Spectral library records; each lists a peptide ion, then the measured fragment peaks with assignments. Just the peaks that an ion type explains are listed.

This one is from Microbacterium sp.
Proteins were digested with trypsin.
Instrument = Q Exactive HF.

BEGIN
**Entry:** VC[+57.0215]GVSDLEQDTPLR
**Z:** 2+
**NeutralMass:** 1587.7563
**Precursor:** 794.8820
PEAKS
175.118 (140) y1
232.110 (149) a2
260.106 (391) b2
317.127 (702) b3
385.260 (107) y3
468.296 (167) y4-18
486.303 (218) y4
729.380 (129) y6
858.438 (174) y7
971.507 (205) y8
1086.549 (150) y9
1173.583 (999) y10
1329.662 (580) y12
END
Confidence: confident